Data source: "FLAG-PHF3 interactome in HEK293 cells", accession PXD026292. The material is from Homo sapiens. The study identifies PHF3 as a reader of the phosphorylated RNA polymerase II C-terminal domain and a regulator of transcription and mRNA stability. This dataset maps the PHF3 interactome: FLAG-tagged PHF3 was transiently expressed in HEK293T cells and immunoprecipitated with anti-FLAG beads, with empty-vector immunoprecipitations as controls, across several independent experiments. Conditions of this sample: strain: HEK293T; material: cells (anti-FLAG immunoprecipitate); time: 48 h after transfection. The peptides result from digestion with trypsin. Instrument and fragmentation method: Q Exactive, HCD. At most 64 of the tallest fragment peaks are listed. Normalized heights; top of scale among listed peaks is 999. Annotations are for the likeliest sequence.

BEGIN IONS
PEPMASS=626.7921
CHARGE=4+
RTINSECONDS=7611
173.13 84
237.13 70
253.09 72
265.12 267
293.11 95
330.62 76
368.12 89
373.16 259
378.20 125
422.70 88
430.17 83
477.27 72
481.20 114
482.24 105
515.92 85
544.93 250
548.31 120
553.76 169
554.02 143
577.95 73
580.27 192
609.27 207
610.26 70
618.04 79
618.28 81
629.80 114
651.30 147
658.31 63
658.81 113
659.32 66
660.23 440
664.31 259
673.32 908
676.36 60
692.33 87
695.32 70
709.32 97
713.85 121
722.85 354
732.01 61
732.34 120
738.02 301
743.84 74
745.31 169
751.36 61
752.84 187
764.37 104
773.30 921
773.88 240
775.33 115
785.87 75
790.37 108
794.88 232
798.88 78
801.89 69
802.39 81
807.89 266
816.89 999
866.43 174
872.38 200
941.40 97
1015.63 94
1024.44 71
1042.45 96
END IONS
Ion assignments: -
First choice: unidentified